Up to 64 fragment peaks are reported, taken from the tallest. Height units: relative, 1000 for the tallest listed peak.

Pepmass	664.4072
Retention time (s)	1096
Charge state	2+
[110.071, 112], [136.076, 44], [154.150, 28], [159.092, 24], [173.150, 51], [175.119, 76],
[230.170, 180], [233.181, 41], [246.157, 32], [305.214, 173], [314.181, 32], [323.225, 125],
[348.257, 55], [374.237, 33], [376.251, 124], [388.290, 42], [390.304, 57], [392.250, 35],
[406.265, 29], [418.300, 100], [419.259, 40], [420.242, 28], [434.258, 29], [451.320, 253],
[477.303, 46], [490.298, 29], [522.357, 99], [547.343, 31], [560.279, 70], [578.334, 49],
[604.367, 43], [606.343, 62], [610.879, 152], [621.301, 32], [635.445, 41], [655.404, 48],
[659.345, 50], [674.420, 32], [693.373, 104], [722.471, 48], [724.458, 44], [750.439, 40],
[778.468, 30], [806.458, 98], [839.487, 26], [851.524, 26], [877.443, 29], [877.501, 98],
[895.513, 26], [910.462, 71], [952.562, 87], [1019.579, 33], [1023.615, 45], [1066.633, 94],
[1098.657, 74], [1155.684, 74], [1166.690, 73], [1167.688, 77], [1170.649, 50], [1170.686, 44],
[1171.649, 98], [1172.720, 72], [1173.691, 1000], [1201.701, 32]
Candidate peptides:
#1 (tmtpro)-ATSELAK(tmtpro) (moderate, 80%)
#2 (tmtpro)-ATESLAK(tmtpro) (very weak, 10%)
The peaks leave doubt about the order of one residue pair.
Precursor neutral mass: 1326.800 Da
Fragment ions under the best match: 305.214 [intact tag], 348.257 [a1], 376.251 [b1], 451.320 [y1], 477.303 [b2], 522.357 [y2], 635.445 [y3], 655.404 [prec-18(2+)], 693.373 [b4], 778.468 [a5], 806.458 [b5], 851.524 [y5], 877.501 [b6], 952.562 [y6]

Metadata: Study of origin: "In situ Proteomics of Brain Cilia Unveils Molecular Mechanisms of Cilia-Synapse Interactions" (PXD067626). The sample under study is from Mus musculus. Experimental condition: extract: streptavidin-enriched biotinylated proteins; fraction: fraction 5. Digestion: trypsin. Which fragmentation method? HCD.